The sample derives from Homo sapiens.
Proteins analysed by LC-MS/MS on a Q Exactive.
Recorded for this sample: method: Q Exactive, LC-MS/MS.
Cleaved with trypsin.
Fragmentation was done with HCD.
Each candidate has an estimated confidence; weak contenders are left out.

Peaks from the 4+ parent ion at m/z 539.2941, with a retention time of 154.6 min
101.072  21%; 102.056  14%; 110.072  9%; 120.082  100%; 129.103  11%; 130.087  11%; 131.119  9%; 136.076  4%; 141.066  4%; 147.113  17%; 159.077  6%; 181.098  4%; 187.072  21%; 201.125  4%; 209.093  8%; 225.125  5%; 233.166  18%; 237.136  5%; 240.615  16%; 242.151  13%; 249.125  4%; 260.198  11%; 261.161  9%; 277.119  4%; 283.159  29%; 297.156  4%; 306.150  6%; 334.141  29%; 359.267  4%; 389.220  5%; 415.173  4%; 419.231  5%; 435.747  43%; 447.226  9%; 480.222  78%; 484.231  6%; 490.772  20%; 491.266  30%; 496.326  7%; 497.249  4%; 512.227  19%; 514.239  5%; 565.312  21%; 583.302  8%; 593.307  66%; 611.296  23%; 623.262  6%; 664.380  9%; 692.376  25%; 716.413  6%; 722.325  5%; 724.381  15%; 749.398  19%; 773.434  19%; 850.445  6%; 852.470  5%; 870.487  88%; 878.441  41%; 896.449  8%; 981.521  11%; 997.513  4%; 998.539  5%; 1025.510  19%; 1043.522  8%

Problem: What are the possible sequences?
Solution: EPDRIVGEFLQPGGYHVLK, probability 99%

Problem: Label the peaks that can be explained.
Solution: 147.11: y1, 260.20: y2, 359.27: y3, 496.33: y4, 716.41: y6, 773.43: y7, 870.49: y8, 435.75: y8(2+), 998.54: y9, 896.45: b8, 1043.52: b9, 129.10: y1-H2O, 130.09: y1-NH3, 981.52: y9-NH3, 491.27: y9-NH3(2+), 209.09: b2-H2O, 480.22: b4-H2O, 240.62: b4-H2O(2+), 593.31: b5-H2O, 297.16: b5-H2O(2+), 692.38: b6-H2O, 749.40: b7-H2O, 878.44: b8-H2O, 1025.51: b9-H2O, 102.06: a1, 159.08: int GE-CO, 187.07: int GE, 233.17: int FL-CO, 237.14: int HV, 242.15: int LQ, 249.13: int EF-CO, 261.16: int FL, 277.12: int EF, 334.14: int GEF, 389.22: int FLQ, 415.17: int GGYH, 447.23: int GEFL, 512.23: int PGGYH, 611.30: int PGGYHV, 101.07: imm. Q, 110.07: imm. H, 120.08: imm. F, 136.08: imm. Y

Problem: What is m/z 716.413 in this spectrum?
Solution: The ion y6 accounts for m/z 716.413: the last 6 residues (GYHVLK), charge 1+.

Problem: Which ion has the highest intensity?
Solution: mz=120.082; ion=imm. F; description=the immonium ion of phenylalanine

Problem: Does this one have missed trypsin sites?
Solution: Yes, 1; the enzyme did not cut after R4.